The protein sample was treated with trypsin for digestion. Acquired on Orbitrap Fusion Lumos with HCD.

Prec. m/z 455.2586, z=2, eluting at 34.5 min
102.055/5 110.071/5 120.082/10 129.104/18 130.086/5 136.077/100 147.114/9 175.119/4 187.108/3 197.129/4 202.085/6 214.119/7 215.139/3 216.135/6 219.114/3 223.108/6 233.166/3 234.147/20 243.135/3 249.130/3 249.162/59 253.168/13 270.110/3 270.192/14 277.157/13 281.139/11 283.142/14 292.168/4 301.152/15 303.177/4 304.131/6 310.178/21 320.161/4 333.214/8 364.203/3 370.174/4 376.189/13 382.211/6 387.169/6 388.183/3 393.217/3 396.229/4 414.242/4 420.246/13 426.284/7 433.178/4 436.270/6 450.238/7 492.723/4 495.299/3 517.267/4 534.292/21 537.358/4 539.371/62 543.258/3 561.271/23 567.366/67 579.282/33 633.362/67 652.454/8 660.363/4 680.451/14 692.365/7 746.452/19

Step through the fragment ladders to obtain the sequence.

A neutral mass of 908.503 Da follows from the precursor at m/z 455.2586 with charge 2+.

y ladder as read from the C-terminus, with water plus a proton (19.018) as the base:
y1 147.114: +128.096 = K
y2 234.147: +87.033 = S
y3 333.214: +99.067 = V
y4 420.246: +87.032 = S
y5 534.292: +114.046 = N
y6 633.362: +99.070 = V
y7 746.452: +113.090 = L/I
The last y ion falls 163.06 short of MH+, which corresponds to Y

YLVNSVSK matches; calculated mass 908.497 Da. Telling L from I takes more than these masses.

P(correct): 0.99
Matched peaks: 136.077 immonium Y | 633.362 y6+ | 249.162 a2+ | 534.292 y5+ | 234.147 y2+ | 746.452 y7+ | 129.104 y1-H2O+ | 301.152 internal VNS | 283.142 internal VNS-H2O | 420.246 y4+ | 277.157 b2+ | 147.114 y1+ | 333.214 y3+ | 214.119 internal VN | 202.085 internal NS | 216.135 y2-H2O+ | 130.086 y1-NH3+ | 517.267 y5-NH3+ | 414.242 internal LVNS | 187.108 internal SV